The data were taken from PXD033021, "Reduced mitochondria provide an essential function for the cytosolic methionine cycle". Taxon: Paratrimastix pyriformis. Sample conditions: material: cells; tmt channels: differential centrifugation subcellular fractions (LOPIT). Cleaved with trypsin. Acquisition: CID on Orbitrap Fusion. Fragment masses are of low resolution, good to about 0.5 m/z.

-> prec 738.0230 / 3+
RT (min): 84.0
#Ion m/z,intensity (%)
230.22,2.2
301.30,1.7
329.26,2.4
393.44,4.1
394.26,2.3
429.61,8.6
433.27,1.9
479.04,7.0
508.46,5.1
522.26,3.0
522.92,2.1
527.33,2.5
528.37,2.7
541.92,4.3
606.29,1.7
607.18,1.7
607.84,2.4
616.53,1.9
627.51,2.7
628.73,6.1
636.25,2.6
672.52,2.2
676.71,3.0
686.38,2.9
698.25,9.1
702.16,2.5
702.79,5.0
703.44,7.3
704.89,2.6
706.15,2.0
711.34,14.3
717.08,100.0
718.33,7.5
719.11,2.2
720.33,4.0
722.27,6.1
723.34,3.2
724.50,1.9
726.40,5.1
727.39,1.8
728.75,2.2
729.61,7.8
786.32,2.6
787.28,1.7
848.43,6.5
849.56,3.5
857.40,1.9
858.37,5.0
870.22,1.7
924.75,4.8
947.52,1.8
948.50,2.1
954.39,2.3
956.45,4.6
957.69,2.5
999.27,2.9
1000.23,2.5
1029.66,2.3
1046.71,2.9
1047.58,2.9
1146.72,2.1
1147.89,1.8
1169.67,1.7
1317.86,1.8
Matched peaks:
* 429.61 = b8²⁺
* 628.73 = y11²⁺
* 999.27 = y8
* 636.25 = y5
* 786.32 = b7
Putative IDs:
* (+229.16)-ASNAGGVAVSGLEM(+15.99)SQN(+0.98)SMR (likely, 70%)
* (+229.16)-ASNAGGVAVSGLEM(+15.99)SQ(+0.98)NSMR (long shot, 10%)
* other (long shot, 20%)
Neutral mass: 2211.047 Da